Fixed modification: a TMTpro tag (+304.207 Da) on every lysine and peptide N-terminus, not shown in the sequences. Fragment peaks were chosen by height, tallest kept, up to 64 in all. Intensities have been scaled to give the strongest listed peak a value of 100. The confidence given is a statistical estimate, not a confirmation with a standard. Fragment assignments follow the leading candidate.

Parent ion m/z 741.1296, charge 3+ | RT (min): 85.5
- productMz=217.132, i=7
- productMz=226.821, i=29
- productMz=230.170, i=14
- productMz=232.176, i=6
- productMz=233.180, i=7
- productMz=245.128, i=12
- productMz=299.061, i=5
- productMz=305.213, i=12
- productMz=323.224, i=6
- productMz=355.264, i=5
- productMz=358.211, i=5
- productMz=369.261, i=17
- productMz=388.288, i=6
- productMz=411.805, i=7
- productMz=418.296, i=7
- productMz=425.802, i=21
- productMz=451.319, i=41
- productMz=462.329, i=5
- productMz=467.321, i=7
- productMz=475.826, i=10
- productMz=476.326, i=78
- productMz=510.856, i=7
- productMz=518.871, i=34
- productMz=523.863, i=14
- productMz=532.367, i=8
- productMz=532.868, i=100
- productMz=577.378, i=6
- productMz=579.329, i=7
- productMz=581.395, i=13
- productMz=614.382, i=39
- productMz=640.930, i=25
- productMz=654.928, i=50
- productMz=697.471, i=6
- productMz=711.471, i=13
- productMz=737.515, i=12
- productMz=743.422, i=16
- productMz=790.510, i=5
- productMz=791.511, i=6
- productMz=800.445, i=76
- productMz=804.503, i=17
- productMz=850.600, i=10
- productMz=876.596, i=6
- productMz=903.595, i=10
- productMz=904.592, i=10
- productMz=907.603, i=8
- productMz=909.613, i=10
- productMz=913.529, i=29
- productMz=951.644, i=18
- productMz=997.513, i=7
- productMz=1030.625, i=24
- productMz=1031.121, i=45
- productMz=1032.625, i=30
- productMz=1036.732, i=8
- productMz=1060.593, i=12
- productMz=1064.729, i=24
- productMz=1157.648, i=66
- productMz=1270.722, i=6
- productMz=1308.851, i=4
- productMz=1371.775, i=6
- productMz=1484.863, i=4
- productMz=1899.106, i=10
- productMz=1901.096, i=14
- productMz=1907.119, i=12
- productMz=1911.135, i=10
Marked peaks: int PF-CO at 217.13, int PF at 245.13, cleaved tag at 305.21, int LPF at 358.21, b1^2 at 369.26, b2^2 at 425.80, y1 at 451.32, b3-H2O^2 at 467.32, b3^2 at 476.33, b4-H2O^2 at 523.86, b4^2 at 532.87, y7^2 at 579.33, b5^2 at 581.40, y2 at 614.38, b6^2 at 654.93, b7^2 at 711.47, b1 at 737.52, y3 at 743.42, y4 at 800.45, b9^2 at 804.50, b2 at 850.60, y5 at 913.53, b3 at 951.64, a4 at 1036.73, y6 at 1060.59, b4 at 1064.73, y7 at 1157.65, y8 at 1270.72, b6 at 1308.85, y9 at 1371.78, y10 at 1484.86
Rank 1: KITLPFLGEYK (0.99)
PTMs: only the fixed ones; Backbone bonds with an ion: 10 of 10; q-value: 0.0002; Species: Bdellovibrio bacteriovorus; Observed mass: 2220.367 Da; Order taken from the database: none

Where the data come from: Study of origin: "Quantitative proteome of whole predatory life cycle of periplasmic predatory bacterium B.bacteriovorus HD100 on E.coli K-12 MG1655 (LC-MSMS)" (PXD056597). organism=Bdellovibrio bacteriovorus HD100. Recorded for this sample: strain: HD100 and K-12 MG1655; material: cell pellet; genotype: wild type; medium: Ca/HEPES buffer. The peptides result from digestion with trypsin. Spectra from Orbitrap Fusion Lumos.